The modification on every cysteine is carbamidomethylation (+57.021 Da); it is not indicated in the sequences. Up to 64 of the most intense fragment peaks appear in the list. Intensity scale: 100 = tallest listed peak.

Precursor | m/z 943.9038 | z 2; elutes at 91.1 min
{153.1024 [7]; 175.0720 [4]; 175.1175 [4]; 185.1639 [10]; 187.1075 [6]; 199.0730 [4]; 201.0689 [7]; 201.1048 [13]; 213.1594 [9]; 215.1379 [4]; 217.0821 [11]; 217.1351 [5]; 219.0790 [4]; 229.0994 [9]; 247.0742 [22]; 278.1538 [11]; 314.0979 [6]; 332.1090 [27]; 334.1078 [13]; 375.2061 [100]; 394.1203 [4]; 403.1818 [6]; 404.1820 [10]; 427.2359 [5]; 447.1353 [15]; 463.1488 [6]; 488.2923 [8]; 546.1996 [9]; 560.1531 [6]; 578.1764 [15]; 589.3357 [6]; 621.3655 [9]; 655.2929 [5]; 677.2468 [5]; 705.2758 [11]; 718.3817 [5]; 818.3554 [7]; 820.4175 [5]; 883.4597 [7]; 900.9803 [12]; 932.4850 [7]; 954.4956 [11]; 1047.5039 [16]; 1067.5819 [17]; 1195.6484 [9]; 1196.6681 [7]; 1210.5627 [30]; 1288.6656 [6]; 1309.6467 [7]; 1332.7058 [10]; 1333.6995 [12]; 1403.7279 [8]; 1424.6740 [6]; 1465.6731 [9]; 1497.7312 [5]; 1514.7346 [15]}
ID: MDSEDVYDDVETIPMK
Est. probability: 99%
Theoretical neutral mass: 1885.7961 Da
Mass error: -1.6 ppm
Matched intensity: 58%
Backbone bonds with an ion: 12 of 15
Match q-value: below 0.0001
Measured neutral mass: 1885.793 Da
Peak labels: 199.0730 = int. SE-18 | 201.1048 = int. PM-28 | 215.1379 = int. TI | 217.0821 = int. SE | 219.0790 = a2 | 229.0994 = int. PM | 247.0742 = b2 | 278.1538 = y2 | 314.0979 = int. DSE-18 | 332.1090 = int. DSE | 334.1078 = b3 | 375.2061 = y3 | 447.1353 = int. DSED | 463.1488 = b4 | 488.2923 = y4 | 578.1764 = b5 | 589.3357 = y5 | 677.2468 = b6 | 718.3817 = y6 | 932.4850 = y8 | 1047.5039 = y9 | 1210.5627 = y10 | 1309.6467 = y11 | 1424.6740 = y12

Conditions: Taxonomy: Homo sapiens. Conditions of this sample: material: retinal pigment epithelium, organelle-enriched fraction; clinical group: early AMD (Minnesota Grading System stage 2). Enzyme used for proteolysis: trypsin. Acquired on Orbitrap Fusion Lumos.